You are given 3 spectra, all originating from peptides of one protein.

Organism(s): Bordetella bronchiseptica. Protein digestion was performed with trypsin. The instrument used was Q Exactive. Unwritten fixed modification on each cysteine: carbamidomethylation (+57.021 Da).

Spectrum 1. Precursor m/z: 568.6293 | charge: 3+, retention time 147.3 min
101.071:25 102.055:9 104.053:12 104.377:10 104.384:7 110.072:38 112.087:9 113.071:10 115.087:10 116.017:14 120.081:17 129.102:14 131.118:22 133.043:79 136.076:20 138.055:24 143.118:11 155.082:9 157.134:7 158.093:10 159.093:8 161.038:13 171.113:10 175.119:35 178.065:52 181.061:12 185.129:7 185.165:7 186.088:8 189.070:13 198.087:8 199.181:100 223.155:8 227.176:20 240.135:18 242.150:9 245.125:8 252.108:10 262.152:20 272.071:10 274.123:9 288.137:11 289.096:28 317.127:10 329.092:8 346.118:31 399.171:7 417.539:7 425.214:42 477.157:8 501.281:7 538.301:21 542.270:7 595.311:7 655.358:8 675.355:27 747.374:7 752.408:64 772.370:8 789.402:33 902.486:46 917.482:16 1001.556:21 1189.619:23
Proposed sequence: LLCQGMVLNHIYSR [99%]
Marked peaks:
m/z 101.071: immonium Q
m/z 104.053: immonium M
m/z 110.072: immonium H
m/z 112.087: immonium R-NH3
m/z 133.043: immonium C(cam)
m/z 136.076: immonium Y
m/z 158.093: y1-NH3
m/z 175.119: y1
m/z 186.088: int. QG
m/z 189.070: int. GM
m/z 199.181: a2
m/z 227.176: b2
m/z 245.125: y2-NH3
m/z 252.108: int. NH
m/z 262.152: y2
m/z 274.123: int. LC
m/z 288.137: int. GMV
m/z 289.096: int. CQ
m/z 317.127: int. QGM
m/z 346.118: int. CQG
m/z 425.214: y3
m/z 477.157: int. CQGM
m/z 501.281: y8²⁺
m/z 538.301: y4
m/z 595.311: y10²⁺
m/z 675.355: y5
m/z 772.370: y6-NH3
m/z 789.402: y6
m/z 902.486: y7
m/z 1001.556: y8
m/z 1189.619: y10

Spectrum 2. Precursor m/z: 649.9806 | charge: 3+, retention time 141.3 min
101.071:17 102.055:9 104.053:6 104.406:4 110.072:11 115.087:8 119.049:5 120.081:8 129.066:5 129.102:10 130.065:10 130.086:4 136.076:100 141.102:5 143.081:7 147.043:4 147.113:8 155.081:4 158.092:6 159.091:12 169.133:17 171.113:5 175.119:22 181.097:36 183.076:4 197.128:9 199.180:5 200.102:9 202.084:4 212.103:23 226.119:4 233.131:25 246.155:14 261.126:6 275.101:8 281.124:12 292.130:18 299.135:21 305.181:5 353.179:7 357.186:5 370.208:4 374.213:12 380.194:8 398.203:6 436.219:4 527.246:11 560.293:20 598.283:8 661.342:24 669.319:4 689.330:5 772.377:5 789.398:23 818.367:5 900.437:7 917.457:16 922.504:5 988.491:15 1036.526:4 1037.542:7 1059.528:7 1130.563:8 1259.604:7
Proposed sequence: YQPNSVEAAAQQTWQAR [99%]
Marked peaks:
m/z 101.071: immonium Q
m/z 102.055: immonium E
m/z 115.087: int. AA-CO
m/z 136.076: immonium Y
m/z 143.081: int. AA
m/z 158.092: y1-NH3
m/z 159.091: immonium W
m/z 175.119: y1
m/z 200.102: int. AQ
m/z 212.103: int. PN
m/z 226.119: int. QP
m/z 246.155: y2
m/z 275.101: b2-NH3
m/z 281.124: int. PNS-H2O
m/z 292.130: b2
m/z 299.135: int. PNS
m/z 357.186: y3-NH3
m/z 374.213: y3
m/z 398.203: int. PNSV
m/z 527.246: int. PNSVE
m/z 560.293: y4
m/z 598.283: int. PNSVEA
m/z 661.342: y5
m/z 689.330: b6
m/z 772.377: y6-NH3
m/z 789.398: y6
m/z 818.367: b7
m/z 900.437: y7-NH3
m/z 917.457: y7
m/z 988.491: y8
m/z 1059.528: y9
m/z 1130.563: y10
m/z 1259.604: y11

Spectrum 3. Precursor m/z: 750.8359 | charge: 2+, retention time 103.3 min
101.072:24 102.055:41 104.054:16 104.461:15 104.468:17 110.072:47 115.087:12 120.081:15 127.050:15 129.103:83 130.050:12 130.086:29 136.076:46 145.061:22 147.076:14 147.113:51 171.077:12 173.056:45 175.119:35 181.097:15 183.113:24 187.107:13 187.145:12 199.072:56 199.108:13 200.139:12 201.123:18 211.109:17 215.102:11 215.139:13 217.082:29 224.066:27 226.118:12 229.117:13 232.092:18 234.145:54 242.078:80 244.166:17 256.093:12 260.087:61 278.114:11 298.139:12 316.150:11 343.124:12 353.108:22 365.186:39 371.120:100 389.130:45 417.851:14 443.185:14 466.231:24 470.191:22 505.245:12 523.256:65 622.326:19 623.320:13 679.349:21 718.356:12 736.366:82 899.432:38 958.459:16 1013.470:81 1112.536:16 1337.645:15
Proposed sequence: DGSEVNYGGVGTMSK [99%]
Marked peaks:
m/z 102.055: immonium E
m/z 104.054: immonium M
m/z 129.103: y1-H2O
m/z 130.086: y1-NH3
m/z 136.076: immonium Y
m/z 145.061: a2
m/z 147.113: y1
m/z 173.056: b2
m/z 199.072: int. SE-H2O
m/z 201.123: int. EV-CO
m/z 211.109: int. EV-H2O
m/z 217.082: int. SE
m/z 229.117: int. EV
m/z 232.092: a3
m/z 234.145: y2
m/z 242.078: b3-H2O
m/z 260.087: b3
m/z 278.114: int. NY
m/z 298.139: int. SEV-H2O
m/z 316.150: int. SEV
m/z 365.186: y3
m/z 371.120: b4-H2O
m/z 389.130: b4
m/z 466.231: y4
m/z 470.191: b5-H2O
m/z 505.245: y5-H2O
m/z 523.256: y5
m/z 622.326: y6
m/z 679.349: y7
m/z 718.356: y8-H2O
m/z 736.366: y8
m/z 899.432: y9
m/z 1013.470: y10
m/z 1112.536: y11

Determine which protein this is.
Leucine--tRNA ligase (leuS, Q7WH33).

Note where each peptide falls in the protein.
YQPNSVEAAAQQTWQAR (5-21), LLCQGMVLNHIYSR (582-595), DGSEVNYGGVGTMSK (628-642).

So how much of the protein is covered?
That is 46 of 885 residues, so 5%.